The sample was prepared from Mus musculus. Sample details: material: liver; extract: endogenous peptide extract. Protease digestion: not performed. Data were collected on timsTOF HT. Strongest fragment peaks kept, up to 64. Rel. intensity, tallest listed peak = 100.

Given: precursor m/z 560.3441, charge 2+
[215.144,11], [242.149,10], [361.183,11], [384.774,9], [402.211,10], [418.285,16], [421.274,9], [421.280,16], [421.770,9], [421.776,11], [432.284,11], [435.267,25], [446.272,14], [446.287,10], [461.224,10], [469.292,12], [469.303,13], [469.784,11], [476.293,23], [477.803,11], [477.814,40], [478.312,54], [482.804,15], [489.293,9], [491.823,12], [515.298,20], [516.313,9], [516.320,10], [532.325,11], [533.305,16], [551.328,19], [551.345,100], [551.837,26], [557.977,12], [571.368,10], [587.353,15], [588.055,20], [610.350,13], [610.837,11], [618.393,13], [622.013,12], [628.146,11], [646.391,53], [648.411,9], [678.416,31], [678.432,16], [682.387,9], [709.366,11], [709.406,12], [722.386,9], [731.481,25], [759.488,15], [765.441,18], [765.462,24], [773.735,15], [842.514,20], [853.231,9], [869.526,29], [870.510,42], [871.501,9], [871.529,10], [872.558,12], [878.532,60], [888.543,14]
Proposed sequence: QLLSKFGLLT
Probability correct: 90%
Molecular formula: C53H90N12O14 | Theoretical neutral mass: 1118.6699 Da | Precursor error: +3.3 ppm | Explained intensity: 29% | Cleavages seen: 3 of 9 | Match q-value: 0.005 | From protein: All-trans-retinol 13,14-reductase (Retsat, Q64FW2) | Residues: 219-228 | Protein's organism: Mus musculus | Observed mass: 1118.674 Da | Stretches of unproven order: Q1-L2, K5-T10
Annotated peaks:
y6	678.416
y7	765.441
y8	878.532
b2	242.149
b8-H2O	869.526
b8-NH3	870.510
b8-H2O^2	435.267
precursor-H2O^2	551.345
precursor-NH3^2	551.837